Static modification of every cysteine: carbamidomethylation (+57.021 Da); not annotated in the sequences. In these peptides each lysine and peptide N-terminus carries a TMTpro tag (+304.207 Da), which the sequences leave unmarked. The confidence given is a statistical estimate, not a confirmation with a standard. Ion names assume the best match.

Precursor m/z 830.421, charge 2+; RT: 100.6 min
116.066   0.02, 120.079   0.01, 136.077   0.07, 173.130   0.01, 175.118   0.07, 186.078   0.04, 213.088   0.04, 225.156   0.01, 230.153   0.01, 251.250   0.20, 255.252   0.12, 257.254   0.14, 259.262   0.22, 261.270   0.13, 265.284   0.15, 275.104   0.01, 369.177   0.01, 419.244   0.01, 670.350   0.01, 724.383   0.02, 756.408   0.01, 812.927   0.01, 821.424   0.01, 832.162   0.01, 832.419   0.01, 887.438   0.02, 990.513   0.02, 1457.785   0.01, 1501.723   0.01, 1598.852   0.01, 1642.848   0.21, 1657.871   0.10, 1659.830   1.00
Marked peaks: 175.118 -> y1; 419.244 -> y3; 990.513 -> y9; 670.350 -> b3; 821.424 -> parent-H2O^2; 1659.830 -> parent; 136.077 -> imm Y
Candidate: YSDAGTVQDMLR - 90%
Mods: only the fixed ones
Theoretical neutral mass: 1658.8259 Da
Matched intensity: 44%
Bonds covered: 3 of 11

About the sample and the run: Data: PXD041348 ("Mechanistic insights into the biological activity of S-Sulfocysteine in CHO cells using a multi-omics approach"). The sample material stems from Cricetulus griseus. Sample details: run type: fraction series; strain: CHO-K1 GS; material: cells; extract: tryptic peptides, high pH reversed-phase fraction; fraction: fraction 2. Digest: trypsin. Acquisition was done on timsTOF Pro.